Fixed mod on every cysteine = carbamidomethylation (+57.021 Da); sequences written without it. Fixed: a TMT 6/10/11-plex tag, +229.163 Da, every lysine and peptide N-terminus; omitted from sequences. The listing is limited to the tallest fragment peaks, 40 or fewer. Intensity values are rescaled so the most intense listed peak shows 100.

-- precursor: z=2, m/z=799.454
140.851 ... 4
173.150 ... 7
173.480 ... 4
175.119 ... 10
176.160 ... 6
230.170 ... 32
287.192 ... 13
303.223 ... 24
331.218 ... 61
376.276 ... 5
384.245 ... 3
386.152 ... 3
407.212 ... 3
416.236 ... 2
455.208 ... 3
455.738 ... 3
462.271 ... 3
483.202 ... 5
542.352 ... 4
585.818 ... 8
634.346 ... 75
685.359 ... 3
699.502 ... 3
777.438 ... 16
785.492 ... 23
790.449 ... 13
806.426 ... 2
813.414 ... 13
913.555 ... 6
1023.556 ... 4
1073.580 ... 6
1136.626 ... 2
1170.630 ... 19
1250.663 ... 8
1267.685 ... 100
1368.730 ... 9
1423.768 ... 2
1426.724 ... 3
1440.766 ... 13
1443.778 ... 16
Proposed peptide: TPPCQPLLSSLR
Confidence in the match: near certain
Modified residues: only the fixed ones | Chemical formula: C67[13C]4H121N18[15N]O20S | Theoretical neutral mass: 1596.8861 Da | Bond coverage: 8 of 11 | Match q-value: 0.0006 | Source protein: Laccase (CHLRE_01g031500v5, A0A2K3E6T3) | Residues whose order the peaks leave open: P6-L7, S9-L11
Labelled peaks: 175.119 (y1), 230.170 (whole tag), 303.223 (a1), 331.218 (b1), 384.245 (y7-H2O(2+)), 386.152 (internal PCQ), 462.271 (y4), 483.202 (internal PPCQ), 585.818 (y10(2+)), 634.346 (y11(2+)), 685.359 (b4), 785.492 (y7), 790.449 (p-H2O(2+)), 813.414 (b5), 913.555 (y8), 1023.556 (b7), 1073.580 (y9), 1136.626 (b8), 1170.630 (y10), 1250.663 (y11-NH3), 1267.685 (y11), 1423.768 (b11)

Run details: The sample derives from Chlamydomonas reinhardtii. Sample conditions: material: extracellular vesicles from culture medium. Digestion protease: trypsin. MS instrument: Orbitrap Fusion | fragmentation: HCD.